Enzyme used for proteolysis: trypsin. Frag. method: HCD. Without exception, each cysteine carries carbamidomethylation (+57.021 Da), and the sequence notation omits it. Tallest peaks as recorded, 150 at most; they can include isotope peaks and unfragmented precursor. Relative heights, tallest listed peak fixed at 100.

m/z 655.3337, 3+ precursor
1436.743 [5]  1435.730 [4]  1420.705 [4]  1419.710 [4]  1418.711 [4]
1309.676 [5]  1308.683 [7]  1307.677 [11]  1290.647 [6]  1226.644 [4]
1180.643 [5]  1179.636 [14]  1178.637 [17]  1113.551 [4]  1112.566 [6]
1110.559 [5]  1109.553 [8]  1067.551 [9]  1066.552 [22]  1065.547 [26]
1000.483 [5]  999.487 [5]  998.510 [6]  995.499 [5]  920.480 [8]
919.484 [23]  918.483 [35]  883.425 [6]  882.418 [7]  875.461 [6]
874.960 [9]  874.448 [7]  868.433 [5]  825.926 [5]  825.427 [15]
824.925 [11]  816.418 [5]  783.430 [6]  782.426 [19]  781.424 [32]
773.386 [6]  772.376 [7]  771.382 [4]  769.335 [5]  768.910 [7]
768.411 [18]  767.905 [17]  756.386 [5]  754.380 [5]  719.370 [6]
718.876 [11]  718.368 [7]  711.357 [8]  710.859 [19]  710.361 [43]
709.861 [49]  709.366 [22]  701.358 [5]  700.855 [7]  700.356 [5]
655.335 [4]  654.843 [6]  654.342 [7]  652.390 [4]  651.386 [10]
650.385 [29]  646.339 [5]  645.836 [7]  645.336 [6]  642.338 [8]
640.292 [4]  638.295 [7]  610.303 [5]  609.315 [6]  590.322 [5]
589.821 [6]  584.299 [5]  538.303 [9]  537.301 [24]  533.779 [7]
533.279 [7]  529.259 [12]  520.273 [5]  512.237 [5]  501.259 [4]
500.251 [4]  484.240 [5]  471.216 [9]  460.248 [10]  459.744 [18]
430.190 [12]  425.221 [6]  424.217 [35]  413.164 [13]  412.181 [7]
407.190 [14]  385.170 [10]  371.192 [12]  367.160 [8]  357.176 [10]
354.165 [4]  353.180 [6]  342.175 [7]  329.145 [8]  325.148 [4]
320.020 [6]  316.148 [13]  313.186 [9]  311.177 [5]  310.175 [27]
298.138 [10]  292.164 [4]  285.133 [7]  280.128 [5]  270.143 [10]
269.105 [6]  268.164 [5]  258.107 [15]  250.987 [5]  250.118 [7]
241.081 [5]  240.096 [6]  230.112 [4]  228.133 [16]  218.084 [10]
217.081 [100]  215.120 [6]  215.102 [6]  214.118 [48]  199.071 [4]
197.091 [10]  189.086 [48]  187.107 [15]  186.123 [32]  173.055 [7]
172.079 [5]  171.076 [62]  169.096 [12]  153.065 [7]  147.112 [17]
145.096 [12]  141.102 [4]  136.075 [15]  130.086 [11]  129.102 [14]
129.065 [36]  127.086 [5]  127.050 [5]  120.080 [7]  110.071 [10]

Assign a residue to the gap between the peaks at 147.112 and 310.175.
The spacing of 163.063 matches tyrosine (Y), whose residue mass is 163.063.

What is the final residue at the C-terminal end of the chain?
K, that is, lysine.

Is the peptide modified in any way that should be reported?
No reportable modification.

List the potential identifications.
TDVNVQELFHMLLNYK
Confidence: 99%

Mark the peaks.
  110.071 immonium H
  120.080 immonium F
  129.102 y1-H2O
  130.086 y1-NH3
  136.075 immonium Y
  147.112 y1
  186.123 internal VN-CO
  187.107 internal DV-CO
  189.086 a2
  199.071 b2-H2O
  214.118 internal VN
  215.102 internal DV
  215.120 internal VN isotope
  217.081 b2
  218.084 b2 isotope
  228.133 internal VQ
  230.112 internal QE-CO
  240.096 internal QE-H2O
  258.107 internal QE
  269.105 internal HM
  285.133 internal FH
  292.164 y2-H2O
  298.138 b3-H2O
  310.175 y2
  311.177 y2 isotope
  313.186 internal VNV
  316.148 b3
  329.145 internal DVN
  342.175 internal NVQ
  353.180 internal QEL-H2O
  357.176 internal VQE
  371.192 internal QEL
  407.190 y3-NH3
  412.181 b4-H2O
  413.164 b4-NH3
  424.217 y3
  425.221 y3 isotope
  430.190 b4
  459.744 y7++
  460.248 y7++ isotope
  471.216 internal NVQE
  512.237 b5-NH3
  520.273 y4-NH3
  529.259 b5
  533.279 y8++
  533.779 y8++ isotope
  537.301 y4
  538.303 y4 isotope
  589.821 y9++
  590.322 y9++ isotope
  640.292 b6-NH3
  645.336 y10-H2O++
  645.836 y10-H2O++ isotope
  646.339 y10-H2O++ 2nd isotope
  650.385 y5
  651.386 y5 isotope
  652.390 y5 2nd isotope
  655.335 parent+++
  709.366 y11-H2O++
  709.861 y11-NH3++
  710.361 y11-NH3++ isotope
  710.859 y11-NH3++ 2nd isotope
  711.357 y11-NH3++ 3rd isotope
  718.368 y11++
  718.876 y11++ isotope
  767.905 y12++
  768.411 y12++ isotope
  768.910 y12++ 2nd isotope
  769.335 b7-NH3
  781.424 y6
  782.426 y6 isotope
  783.430 y6 2nd isotope
  816.418 y13-NH3++
  824.925 y13++
  825.427 y13++ isotope
  825.926 y13++ 2nd isotope
  882.418 b8-NH3
  883.425 b8-NH3 isotope
  918.483 y7
  919.484 y7 isotope
  920.480 y7 2nd isotope
  1065.547 y8
  1066.552 y8 isotope
  1067.551 y8 2nd isotope
  1178.637 y9
  1179.636 y9 isotope
  1180.643 y9 2nd isotope
  1290.647 y10-NH3
  1307.677 y10
  1308.683 y10 isotope
  1309.676 y10 2nd isotope
  1418.711 y11-NH3
  1419.710 y11-NH3 isotope
  1420.705 y11-NH3 2nd isotope
  1435.730 y11
  1436.743 y11 isotope